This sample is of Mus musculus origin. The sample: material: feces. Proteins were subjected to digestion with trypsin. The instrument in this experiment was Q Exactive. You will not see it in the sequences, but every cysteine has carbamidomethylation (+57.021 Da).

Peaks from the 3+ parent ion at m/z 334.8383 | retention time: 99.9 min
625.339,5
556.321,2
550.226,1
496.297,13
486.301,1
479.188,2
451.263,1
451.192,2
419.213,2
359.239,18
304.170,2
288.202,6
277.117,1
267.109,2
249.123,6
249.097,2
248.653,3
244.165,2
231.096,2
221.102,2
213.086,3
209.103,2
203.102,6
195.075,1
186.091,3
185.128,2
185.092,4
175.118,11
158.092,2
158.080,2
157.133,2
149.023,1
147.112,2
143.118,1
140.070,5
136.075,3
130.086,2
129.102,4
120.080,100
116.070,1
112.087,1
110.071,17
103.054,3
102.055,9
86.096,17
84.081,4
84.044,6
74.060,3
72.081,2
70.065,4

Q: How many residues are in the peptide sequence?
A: Length: 8 residues.

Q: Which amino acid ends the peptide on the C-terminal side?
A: Residue: arginine (R).

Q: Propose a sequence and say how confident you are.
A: FETEHALR
Confidence: near certain
Runners-up: none

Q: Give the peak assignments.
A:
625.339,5 [y5]
556.321,2 [n/a]
550.226,1 [n/a]
496.297,13 [y4]
486.301,1 [n/a]
479.188,2 [n/a]
451.263,1 [n/a]
451.192,2 [n/a]
419.213,2 [y7-H2O 2+]
359.239,18 [y3]
304.170,2 [y5-H2O 2+]
288.202,6 [y2]
277.117,1 [b2]
267.109,2 [internal-EH]
249.123,6 [a2]
249.097,2 [internal-EH-H2O]
248.653,3 [y4 2+]
244.165,2 [n/a]
231.096,2 [internal-ET]
221.102,2 [n/a]
213.086,3 [internal-ET-H2O]
209.103,2 [internal-HA]
203.102,6 [internal-ET-CO]
195.075,1 [n/a]
186.091,3 [n/a]
185.128,2 [internal-AL]
185.092,4 [n/a]
175.118,11 [y1]
158.092,2 [y1-NH3]
158.080,2 [n/a]
157.133,2 [internal-AL-CO]
149.023,1 [n/a]
147.112,2 [n/a]
143.118,1 [n/a]
140.070,5 [n/a]
136.075,3 [n/a]
130.086,2 [n/a]
129.102,4 [n/a]
120.080,100 [immonium F]
116.070,1 [n/a]
112.087,1 [immonium R-NH3]
110.071,17 [immonium H]
103.054,3 [n/a]
102.055,9 [immonium E]
86.096,17 [immonium L/I]
84.081,4 [n/a]
84.044,6 [immonium E-H2O]
74.060,3 [immonium T]
72.081,2 [n/a]
70.065,4 [n/a]

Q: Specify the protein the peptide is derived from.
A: Keratin, type I cytoskeletal 19 (Krt19, P19001), residues 172 to 179.

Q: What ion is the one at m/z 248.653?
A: The peak at m/z 248.653 is y4 2+: the last 4 residues (HALR), charge 2+.

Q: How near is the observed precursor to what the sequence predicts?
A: Theoretical m/z = 334.8383, thus error = 0.0 ppm.

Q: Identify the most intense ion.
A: m/z 120.080 corresponds to immonium F, i.e. the immonium ion of phenylalanine.